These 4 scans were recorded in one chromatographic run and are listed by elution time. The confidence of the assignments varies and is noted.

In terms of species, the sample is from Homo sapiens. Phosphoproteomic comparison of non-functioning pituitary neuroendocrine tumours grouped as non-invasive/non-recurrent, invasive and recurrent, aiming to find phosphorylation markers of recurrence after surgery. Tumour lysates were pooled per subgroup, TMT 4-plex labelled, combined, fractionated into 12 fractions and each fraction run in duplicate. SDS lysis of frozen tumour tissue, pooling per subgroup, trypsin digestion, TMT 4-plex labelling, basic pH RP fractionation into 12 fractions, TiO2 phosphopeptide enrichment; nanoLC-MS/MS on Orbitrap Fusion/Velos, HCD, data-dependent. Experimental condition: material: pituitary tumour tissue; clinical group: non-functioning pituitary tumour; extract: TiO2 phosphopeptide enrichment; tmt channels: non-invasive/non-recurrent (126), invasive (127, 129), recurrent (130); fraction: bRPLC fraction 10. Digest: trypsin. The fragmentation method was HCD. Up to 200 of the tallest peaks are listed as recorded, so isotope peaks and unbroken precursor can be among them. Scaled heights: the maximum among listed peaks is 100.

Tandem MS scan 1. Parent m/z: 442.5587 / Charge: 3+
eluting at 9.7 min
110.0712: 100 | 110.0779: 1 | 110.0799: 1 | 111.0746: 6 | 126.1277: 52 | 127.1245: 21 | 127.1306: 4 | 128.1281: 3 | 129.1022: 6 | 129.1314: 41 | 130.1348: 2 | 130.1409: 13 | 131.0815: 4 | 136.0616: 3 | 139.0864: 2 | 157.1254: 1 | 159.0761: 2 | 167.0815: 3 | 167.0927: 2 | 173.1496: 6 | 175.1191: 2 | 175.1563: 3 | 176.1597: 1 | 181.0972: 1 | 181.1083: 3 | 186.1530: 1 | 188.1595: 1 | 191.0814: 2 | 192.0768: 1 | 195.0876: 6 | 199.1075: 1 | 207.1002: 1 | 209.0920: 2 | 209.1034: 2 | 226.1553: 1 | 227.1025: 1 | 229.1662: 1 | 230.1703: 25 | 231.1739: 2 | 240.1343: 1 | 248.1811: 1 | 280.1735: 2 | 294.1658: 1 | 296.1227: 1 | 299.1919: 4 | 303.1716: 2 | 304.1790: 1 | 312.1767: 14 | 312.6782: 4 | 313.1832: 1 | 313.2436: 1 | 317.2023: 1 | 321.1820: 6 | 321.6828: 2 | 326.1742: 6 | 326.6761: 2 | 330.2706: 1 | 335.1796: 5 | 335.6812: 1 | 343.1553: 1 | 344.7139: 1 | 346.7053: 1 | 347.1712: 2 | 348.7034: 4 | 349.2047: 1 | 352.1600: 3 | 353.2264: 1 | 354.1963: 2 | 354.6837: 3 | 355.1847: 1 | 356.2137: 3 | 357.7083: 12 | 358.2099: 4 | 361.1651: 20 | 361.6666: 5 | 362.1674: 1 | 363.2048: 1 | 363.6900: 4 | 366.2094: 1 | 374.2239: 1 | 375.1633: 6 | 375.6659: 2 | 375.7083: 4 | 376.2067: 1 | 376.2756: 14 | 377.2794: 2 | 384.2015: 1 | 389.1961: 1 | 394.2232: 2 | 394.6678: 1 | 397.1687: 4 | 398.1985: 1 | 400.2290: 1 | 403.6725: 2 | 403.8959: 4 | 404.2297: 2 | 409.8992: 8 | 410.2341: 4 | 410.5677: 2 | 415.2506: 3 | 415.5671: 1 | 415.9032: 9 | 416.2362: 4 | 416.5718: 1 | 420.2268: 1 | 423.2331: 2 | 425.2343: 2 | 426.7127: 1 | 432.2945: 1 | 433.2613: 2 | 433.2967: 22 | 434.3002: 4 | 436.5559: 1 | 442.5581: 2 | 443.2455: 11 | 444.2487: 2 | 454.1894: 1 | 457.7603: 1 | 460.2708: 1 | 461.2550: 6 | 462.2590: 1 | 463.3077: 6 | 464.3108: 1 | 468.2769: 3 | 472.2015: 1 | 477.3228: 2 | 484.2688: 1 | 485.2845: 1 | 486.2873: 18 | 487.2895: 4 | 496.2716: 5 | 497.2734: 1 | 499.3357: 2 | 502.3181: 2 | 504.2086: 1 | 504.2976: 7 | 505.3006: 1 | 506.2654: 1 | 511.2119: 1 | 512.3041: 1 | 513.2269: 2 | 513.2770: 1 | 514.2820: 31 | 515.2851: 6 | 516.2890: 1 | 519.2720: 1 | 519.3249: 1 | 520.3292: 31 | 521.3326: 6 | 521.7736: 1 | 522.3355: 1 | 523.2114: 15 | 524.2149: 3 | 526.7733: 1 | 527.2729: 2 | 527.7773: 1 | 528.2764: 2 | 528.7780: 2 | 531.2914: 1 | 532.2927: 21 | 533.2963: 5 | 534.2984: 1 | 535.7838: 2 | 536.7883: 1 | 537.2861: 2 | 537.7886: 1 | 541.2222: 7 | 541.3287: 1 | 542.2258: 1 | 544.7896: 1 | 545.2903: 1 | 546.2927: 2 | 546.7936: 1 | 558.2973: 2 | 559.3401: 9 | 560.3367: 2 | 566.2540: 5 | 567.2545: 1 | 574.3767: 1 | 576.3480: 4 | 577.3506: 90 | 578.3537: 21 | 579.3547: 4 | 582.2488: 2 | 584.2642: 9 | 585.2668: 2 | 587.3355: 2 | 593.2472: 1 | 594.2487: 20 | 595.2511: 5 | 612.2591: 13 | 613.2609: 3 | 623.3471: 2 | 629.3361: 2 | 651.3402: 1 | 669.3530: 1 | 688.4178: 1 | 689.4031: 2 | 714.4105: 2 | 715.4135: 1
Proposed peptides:
1. (+229.16)-S(+79.97)GSAHGSGK(+229.16) (prob. 99%)
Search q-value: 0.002 | Source protein: Transformer-2 protein homolog beta (TRA2B, P62995) | Residues: 20-28
Matched peaks:
* 110.0712 = Imm-H
* 111.0746 = Imm-H M+1
* 126.1277 = reporter
* 127.1245 = reporter
* 127.1306 = reporter
* 128.1281 = reporter
* 129.1314 = reporter
* 130.1348 = reporter
* 130.1409 = reporter
* 131.0815 = int. SA-CO
* 159.0761 = int. SA
* 167.0927 = int. HG-CO
* 181.1083 = int. AH-CO
* 195.0876 = int. HG
* 209.1034 = int. AH
* 230.1703 = whole tag
* 231.1739 = whole tag M+1
* 280.1735 = y4-H2O 2+
* 326.1742 = b5-H3PO4 2+
* 326.6761 = b5-H3PO4 2+ M+1
* 348.7034 = y5-H2O 2+
* 349.2047 = y5-H2O 2+ M+1
* 354.6837 = b6-H3PO4 2+
* 355.1847 = b6-H3PO4 2+ M+1
* 356.2137 = b2-H3PO4
* 357.7083 = y5 2+
* 358.2099 = y5 2+ M+1
* 375.1633 = b5 2+
* 375.6659 = b5 2+ M+1
* 376.2756 = y1
* 377.2794 = y1 M+1
* 394.6678 = b6-H2O 2+
* 397.1687 = b1
* 398.1985 = b7-H3PO4 2+
* 403.6725 = b6 2+
* 409.8992 = prec-H3PO4 3+
* 410.2341 = prec-H3PO4 3+ M+1
* 410.5677 = prec-H3PO4 3+ M+2
* 426.7127 = b8-H3PO4 2+
* 433.2967 = y2
* 434.3002 = y2 M+1
* 436.5559 = prec-H2O 3+
* 442.5581 = prec 3+
* 454.1894 = b2
* 502.3181 = y3-H2O
* 513.2269 = a3
* 514.2820 = b4-H3PO4
* 515.2851 = b4-H3PO4 M+1
* 516.2890 = b4-H3PO4 M+2
* 520.3292 = y3
* 521.3326 = y3 M+1
* 522.3355 = y3 M+2
* 523.2114 = b3-H2O
* 524.2149 = b3-H2O M+1
* 541.2222 = b3
* 542.2258 = b3 M+1
* 559.3401 = y4-H2O
* 577.3506 = y4
* 578.3537 = y4 M+1
* 579.3547 = y4 M+2
* 584.2642 = a4
* 585.2668 = a4 M+1
* 594.2487 = b4-H2O
* 595.2511 = b4-H2O M+1
* 612.2591 = b4
* 613.2609 = b4 M+1
* 651.3402 = b5-H3PO4
* 714.4105 = y5
* 715.4135 = y5 M+1

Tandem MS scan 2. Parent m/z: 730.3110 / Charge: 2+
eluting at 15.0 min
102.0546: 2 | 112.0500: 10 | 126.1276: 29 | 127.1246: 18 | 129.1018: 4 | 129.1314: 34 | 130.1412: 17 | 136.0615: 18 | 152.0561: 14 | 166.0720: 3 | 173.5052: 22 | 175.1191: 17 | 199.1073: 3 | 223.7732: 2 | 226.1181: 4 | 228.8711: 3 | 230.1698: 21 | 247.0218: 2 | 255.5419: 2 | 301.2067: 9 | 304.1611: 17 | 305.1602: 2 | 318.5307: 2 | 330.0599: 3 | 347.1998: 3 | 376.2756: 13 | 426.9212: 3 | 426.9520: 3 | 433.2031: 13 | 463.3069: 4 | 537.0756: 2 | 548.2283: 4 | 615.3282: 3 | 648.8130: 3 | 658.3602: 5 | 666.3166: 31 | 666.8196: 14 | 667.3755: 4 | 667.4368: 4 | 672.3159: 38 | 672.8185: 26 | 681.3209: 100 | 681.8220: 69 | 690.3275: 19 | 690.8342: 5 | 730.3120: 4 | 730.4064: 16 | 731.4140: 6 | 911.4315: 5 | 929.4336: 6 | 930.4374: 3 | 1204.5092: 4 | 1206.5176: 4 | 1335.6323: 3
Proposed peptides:
1. (+229.16)-AVEESS(+79.97)DEER (prob. 50%)
2. (+229.16)-AVEES(+79.97)SDEER (prob. 50%)
Localization is not certain.
Source protein: HIRA-interacting protein 3 (HIRIP3, Q9BW71) | Residues: 138-147
Matched peaks for the first candidate:
* 102.0546 = Imm-E
* 126.1276 = reporter
* 127.1246 = reporter
* 129.1314 = reporter
* 130.1412 = reporter
* 175.1191 = y1
* 230.1698 = whole tag
* 301.2067 = b1
* 304.1611 = y2
* 433.2031 = y3
* 548.2283 = y4
* 658.3602 = b4
* 681.3209 = prec-H3PO4 2+
* 681.8220 = prec-H3PO4 2+ M+1
* 730.3120 = prec 2+
* 929.4336 = b7-H3PO4
* 930.4374 = b7-H3PO4 M+1

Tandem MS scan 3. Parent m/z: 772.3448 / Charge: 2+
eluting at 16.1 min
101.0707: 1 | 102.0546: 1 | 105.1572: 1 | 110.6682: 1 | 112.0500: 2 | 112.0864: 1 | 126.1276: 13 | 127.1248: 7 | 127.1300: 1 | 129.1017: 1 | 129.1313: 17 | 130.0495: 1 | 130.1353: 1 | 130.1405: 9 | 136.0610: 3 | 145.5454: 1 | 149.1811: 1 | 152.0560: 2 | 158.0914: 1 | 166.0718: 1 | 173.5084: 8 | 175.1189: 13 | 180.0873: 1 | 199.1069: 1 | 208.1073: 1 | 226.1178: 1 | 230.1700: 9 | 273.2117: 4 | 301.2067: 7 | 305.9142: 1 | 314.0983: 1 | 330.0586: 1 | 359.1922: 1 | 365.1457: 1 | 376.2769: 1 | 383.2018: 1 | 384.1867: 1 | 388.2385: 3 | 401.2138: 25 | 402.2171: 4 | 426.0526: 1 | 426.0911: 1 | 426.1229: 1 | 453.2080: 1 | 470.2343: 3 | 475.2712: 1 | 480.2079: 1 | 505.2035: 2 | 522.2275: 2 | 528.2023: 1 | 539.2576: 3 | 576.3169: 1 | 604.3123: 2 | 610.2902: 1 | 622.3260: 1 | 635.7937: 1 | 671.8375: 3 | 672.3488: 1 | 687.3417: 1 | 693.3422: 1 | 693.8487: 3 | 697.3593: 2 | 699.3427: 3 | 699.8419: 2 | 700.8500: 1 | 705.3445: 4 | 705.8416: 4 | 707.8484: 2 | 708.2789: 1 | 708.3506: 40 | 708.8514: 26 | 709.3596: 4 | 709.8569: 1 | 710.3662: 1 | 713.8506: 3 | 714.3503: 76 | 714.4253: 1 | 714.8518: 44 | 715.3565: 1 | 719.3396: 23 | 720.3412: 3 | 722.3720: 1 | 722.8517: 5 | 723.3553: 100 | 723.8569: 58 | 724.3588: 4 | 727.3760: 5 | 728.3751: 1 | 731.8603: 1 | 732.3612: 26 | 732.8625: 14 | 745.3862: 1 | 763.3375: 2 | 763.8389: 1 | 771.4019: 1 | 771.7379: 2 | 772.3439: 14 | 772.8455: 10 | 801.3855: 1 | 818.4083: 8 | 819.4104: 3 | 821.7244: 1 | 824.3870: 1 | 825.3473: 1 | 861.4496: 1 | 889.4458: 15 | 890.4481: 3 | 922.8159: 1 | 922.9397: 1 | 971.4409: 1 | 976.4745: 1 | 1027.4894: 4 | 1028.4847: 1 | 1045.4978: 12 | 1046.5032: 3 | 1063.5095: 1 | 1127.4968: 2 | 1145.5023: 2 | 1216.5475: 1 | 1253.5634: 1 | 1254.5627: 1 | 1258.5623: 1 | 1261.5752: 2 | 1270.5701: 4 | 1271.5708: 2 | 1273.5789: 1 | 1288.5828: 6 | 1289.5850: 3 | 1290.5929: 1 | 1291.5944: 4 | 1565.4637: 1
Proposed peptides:
1. (+229.16)-ASSEDVASS(+79.97)PER (prob. 99%)
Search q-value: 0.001 | Source protein: Leucine-rich melanocyte differentiation-associated protein (LRMDA, Q9H2I8) | Residues: 145-156
Matched peaks:
* 102.0546 = Imm-E
* 112.0864 = Imm-R-NH3
* 126.1276 = reporter
* 127.1248 = reporter
* 127.1300 = reporter
* 129.1313 = reporter
* 130.1353 = reporter
* 130.1405 = reporter
* 158.0914 = y1-NH3
* 175.1189 = y1
* 230.1700 = whole tag
* 273.2117 = a1
* 301.2067 = b1
* 383.2018 = y3-H2O
* 384.1867 = y3-NH3
* 388.2385 = b2
* 401.2138 = y3
* 402.2171 = y3 M+1
* 470.2343 = y4-H3PO4
* 475.2712 = b3
* 576.3169 = a4
* 604.3123 = b4
* 719.3396 = b5
* 720.3412 = b5 M+1
* 723.3553 = prec-H3PO4 2+
* 723.8569 = prec-H3PO4 2+ M+1
* 724.3588 = prec-H3PO4 2+ M+2
* 727.3760 = y7-H3PO4
* 728.3751 = y7-H3PO4 M+1
* 763.3375 = prec-H2O 2+
* 763.8389 = prec-H2O 2+ M+1
* 772.3439 = prec 2+
* 772.8455 = prec 2+ M+1
* 818.4083 = b6
* 819.4104 = b6 M+1
* 825.3473 = y7
* 861.4496 = a7
* 889.4458 = b7
* 890.4481 = b7 M+1
* 971.4409 = y9-H3PO4
* 976.4745 = b8
* 1045.4978 = b9-H3PO4
* 1046.5032 = b9-H3PO4 M+1
* 1145.5023 = y11-H3PO4

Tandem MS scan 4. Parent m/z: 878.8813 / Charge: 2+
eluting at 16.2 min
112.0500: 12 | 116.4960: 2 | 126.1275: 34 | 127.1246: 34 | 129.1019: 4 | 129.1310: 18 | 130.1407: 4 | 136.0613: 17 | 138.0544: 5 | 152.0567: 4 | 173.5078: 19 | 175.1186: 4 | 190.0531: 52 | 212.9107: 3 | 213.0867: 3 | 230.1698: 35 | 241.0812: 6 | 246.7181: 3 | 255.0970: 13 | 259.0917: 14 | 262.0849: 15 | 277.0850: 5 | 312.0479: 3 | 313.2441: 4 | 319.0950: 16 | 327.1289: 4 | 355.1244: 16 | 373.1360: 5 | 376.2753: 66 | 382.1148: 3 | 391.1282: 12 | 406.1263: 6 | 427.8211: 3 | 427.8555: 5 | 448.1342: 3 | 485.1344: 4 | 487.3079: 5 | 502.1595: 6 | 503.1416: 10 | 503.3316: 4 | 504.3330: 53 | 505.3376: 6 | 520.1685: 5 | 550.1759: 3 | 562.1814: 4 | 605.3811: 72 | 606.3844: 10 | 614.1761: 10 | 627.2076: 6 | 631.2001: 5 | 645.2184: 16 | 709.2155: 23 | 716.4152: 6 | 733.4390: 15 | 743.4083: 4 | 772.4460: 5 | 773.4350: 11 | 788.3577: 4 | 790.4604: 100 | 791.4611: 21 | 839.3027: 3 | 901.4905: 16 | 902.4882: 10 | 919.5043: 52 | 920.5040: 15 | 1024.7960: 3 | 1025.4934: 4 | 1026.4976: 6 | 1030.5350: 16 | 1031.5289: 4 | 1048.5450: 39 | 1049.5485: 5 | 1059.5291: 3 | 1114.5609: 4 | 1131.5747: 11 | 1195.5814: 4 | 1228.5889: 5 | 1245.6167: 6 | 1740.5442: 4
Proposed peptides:
1. (+42.01)-M(+15.99)EENM(+15.99)EEGQTQK(+229.16) (prob. 99%)
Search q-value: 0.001 | Source protein: Neuronal membrane glycoprotein M6-a (GPM6A, P51674) | Residues: 1-12
Matched peaks:
* 126.1275 = reporter
* 127.1246 = reporter
* 129.1310 = reporter
* 130.1407 = reporter
* 190.0531 = b1
* 230.1698 = whole tag
* 241.0812 = int. EE-H2O
* 255.0970 = b2-CH4SO
* 259.0917 = int. EE
* 262.0849 = int. NM(+15.99)
* 277.0850 = int. M(+15.99)E
* 319.0950 = b2
* 355.1244 = int. EEN-H2O
* 373.1360 = int. EEN
* 376.2753 = y1
* 391.1282 = int. ENM(+15.99)
* 406.1263 = int. M(+15.99)EE
* 448.1342 = b3
* 487.3079 = y2-NH3
* 504.3330 = y2
* 505.3376 = y2 M+1
* 520.1685 = int. EENM(+15.99)
* 562.1814 = b4
* 605.3811 = y3
* 606.3844 = y3 M+1
* 645.2184 = b5-CH4SO
* 709.2155 = b5
* 716.4152 = y4-NH3
* 733.4390 = y4
* 772.4460 = y5-H2O
* 773.4350 = y5-NH3
* 790.4604 = y5
* 791.4611 = y5 M+1
* 901.4905 = y6-H2O
* 902.4882 = y6-H2O M+1
* 919.5043 = y6
* 920.5040 = y6 M+1
* 1030.5350 = y7-H2O
* 1048.5450 = y7
* 1049.5485 = y7 M+1
* 1131.5747 = y8-CH4SO
* 1195.5814 = y8
* 1245.6167 = y9-CH4SO